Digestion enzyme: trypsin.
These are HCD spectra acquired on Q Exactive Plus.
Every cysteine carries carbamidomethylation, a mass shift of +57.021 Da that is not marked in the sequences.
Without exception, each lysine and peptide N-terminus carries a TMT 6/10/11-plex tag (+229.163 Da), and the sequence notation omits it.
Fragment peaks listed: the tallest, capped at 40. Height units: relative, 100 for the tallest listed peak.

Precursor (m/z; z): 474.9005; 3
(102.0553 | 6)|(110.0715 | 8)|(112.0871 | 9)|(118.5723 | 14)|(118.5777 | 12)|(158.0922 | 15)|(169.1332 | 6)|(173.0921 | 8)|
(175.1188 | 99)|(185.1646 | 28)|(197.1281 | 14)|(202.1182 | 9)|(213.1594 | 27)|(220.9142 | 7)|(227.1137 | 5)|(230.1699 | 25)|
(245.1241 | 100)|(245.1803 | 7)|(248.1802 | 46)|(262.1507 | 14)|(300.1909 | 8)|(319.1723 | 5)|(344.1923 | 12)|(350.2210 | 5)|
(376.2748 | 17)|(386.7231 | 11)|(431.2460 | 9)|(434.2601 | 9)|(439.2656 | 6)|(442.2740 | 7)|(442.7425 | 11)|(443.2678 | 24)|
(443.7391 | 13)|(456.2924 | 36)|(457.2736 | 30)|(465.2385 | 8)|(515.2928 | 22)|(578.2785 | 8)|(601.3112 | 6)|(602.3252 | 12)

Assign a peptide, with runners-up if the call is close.
GGSM(ox)NESPVSGR (very high)

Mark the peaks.
- 102.0553: imm. E
- 112.0871: imm. R-NH3
- 158.0922: y1-NH3
- 175.1188: y1
- 230.1699: whole tag
- 319.1723: y3
- 431.2460: b3
- 515.2928: y5
- 578.2785: b4
- 602.3252: y6

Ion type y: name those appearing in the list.
y1, y3, y5 and y6.

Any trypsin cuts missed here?
No missed cleavages.

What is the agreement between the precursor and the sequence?
The calculated m/z is 474.8997, so the error is +1.7 ppm.

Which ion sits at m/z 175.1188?
The m/z 175.1188 peak is y1, meaning the last residue (R), charge 1+.